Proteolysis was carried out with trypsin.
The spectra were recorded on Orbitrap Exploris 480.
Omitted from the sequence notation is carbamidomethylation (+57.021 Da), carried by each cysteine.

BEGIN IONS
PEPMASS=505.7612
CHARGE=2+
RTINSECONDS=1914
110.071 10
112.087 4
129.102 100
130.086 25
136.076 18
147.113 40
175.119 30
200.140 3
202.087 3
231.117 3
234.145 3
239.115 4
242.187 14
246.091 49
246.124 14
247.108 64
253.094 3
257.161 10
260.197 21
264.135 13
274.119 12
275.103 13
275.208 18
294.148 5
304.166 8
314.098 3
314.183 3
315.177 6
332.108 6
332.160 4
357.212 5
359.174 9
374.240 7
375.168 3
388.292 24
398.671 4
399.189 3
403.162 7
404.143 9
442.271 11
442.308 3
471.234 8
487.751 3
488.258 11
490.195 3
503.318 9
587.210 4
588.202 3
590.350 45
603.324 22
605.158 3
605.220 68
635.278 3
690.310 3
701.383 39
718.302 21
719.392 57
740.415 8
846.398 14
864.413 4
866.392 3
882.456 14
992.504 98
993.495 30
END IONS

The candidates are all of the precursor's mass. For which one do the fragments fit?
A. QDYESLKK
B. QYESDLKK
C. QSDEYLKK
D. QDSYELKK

B, which is QYESDLKK.

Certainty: 99%
Peak labels:
- y1-H2O+, 129.10
- y1-NH3+, 130.09
- imm(Y), 136.08
- y1+, 147.11
- internal LK, 242.19
- a2+, 264.14
- b2-H2O+, 274.12
- b2-NH3+, 275.10
- y2+, 275.21
- internal ESD-H2O, 314.10
- internal ESD, 332.11
- internal DLK, 357.21
- y3+, 388.29
- b3-H2O+, 403.16
- b3-NH3+, 404.14
- b4-H2O+, 490.20
- y4+, 503.32
- y5+, 590.35
- b5-H2O+, 605.22
- y6-H2O+, 701.38
- b6-H2O+, 718.30
- y6+, 719.39
- b7-H2O+, 846.40
- b7+, 864.41
- y7+, 882.46